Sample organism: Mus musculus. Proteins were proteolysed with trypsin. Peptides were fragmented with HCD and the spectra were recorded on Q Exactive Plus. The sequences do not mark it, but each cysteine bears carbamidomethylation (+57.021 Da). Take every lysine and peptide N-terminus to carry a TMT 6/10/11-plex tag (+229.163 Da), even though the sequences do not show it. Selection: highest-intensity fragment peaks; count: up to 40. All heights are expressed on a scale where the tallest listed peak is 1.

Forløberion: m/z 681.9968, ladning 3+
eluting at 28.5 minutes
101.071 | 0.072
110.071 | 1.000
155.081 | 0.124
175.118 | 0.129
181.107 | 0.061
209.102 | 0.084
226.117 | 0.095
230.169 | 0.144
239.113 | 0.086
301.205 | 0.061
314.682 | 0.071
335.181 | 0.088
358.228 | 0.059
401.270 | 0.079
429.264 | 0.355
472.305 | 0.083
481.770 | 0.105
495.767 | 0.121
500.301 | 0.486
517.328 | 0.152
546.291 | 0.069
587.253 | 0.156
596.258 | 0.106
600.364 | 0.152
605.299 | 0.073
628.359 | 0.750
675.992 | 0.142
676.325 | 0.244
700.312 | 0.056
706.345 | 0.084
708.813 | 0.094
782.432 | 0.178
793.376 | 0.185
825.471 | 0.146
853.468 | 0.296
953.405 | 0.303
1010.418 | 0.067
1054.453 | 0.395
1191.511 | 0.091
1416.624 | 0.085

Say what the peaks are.
175.118 [y1 +R], 605.299 [y5], 706.345 [y6 +T], 793.376 [y7 +S], 953.405 [y8 +C], 1054.453 [y9 +T], 1191.511 [y10 +H], 596.258 [y10++], 1416.624 [y13 +PGA], 708.813 [y13++], 301.205 [b1 +A], 358.228 [b2 +G], 429.264 [b3 +A], 500.301 [b4 +A], 628.359 [b5 +Q], 782.432 [b7 +PG], 853.468 [b8 +A], 495.767 [b9++ +H], 546.291 [b10++ +T], 587.253 [y10-H2O++], 401.270 [a3], 472.305 [a4], 600.364 [a5], 825.471 [a8], 675.992 [precursor-H2O+++], 676.325 [precursor-NH3+++], 155.081 [internal PG], 181.107 [internal AH-CO], 209.102 [internal AH], 226.117 [internal QP], 239.113 [internal HT], 101.071 [Imm-Q], 110.071 [Imm-H], 230.169 [intact tag]

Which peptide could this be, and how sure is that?
AGAAQPGAHTCSTSTQNR [almost certain]

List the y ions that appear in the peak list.
y1, y5, y6, y7, y8, y9, y10 and y13.

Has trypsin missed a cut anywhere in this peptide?
Missed sites: 0.